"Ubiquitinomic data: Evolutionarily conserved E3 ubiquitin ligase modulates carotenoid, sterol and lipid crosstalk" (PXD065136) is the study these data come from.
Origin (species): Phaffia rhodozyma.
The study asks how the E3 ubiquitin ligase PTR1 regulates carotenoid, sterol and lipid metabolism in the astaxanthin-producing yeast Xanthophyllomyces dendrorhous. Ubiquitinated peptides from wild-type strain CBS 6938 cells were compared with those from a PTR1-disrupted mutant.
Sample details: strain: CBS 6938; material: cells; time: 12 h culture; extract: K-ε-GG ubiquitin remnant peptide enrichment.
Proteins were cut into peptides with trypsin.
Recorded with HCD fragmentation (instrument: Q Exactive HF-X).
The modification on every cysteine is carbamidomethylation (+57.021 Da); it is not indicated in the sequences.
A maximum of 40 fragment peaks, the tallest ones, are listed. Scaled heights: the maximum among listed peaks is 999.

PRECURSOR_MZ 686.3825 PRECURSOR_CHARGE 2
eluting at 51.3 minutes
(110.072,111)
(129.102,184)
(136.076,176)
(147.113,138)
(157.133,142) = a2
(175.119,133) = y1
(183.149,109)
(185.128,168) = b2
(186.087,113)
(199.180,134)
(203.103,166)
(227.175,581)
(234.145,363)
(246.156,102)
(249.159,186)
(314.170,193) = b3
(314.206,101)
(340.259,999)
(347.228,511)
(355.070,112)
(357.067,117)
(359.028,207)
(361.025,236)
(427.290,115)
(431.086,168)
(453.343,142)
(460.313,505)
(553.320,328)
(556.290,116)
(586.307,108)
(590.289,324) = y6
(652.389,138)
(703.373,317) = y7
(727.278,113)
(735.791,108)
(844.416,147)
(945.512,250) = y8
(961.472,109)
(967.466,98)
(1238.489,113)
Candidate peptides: {"ALEIK[+114.0429]LGTAGER": "99%"}
Modified residues: a diglycine remnant of ubiquitin on K5; Precursor error: -1.0 ppm; Explained intensity: 18%; Cleavages seen: 6 of 11; Protein's organism: Phaffia rhodozyma; Residues whose order the peaks leave open: A1-L2, G7-E11